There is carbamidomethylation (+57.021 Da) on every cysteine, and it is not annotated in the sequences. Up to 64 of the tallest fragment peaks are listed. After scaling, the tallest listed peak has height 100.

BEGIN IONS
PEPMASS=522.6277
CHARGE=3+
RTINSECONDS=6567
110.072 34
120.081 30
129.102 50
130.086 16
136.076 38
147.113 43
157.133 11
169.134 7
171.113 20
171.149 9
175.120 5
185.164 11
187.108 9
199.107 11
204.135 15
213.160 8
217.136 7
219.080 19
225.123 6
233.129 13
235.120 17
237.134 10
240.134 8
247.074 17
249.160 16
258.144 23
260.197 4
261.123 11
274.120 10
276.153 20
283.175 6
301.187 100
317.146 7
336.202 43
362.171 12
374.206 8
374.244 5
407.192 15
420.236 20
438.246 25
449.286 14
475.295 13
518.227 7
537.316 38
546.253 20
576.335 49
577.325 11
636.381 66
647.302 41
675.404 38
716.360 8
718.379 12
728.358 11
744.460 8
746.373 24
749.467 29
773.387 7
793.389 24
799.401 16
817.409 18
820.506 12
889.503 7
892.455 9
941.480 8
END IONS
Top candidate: TPYLGDVAIVVHPGK 99%
Elemental formula: C73H116N18O20; Monoisotopic mass: 1564.8613 Da; Intensity explained: 67%; Bond coverage: 11 of 14; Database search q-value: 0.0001
Fragment annotation:
mz,ion
110.072,immonium H
129.102,y1-H2O
130.086,y1-NH3
136.076,immonium Y
147.113,y1
171.113,a2
185.164,IV-CO internal
187.108,y2-NH3
199.107,b2
204.135,y2
213.160,IV internal
233.129,PY-CO internal
235.120,HP internal
237.134,VH internal
261.123,PY internal
283.175,y3-H2O
301.187,y3
336.202,VVH internal
362.171,b3
374.206,PYL internal
420.236,y4-H2O
438.246,y4
449.286,IVVH internal
537.316,y5
546.253,PYLGD internal
636.381,y6
647.302,b6
718.379,a7
728.358,b7-H2O
746.373,b7
749.467,y7
799.401,b8-H2O
817.409,b8
820.506,y8

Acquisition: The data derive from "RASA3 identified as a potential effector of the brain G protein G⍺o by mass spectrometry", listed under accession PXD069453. organism=Mus musculus. The sample: material: whole brain lysate immunoprecipitate; treatment: control IgG IP; extract: gel plug in-gel tryptic digest. The enzyme used for digestion was trypsin. Spectra were acquired by HCD fragmentation; the instrument was Q Exactive Plus.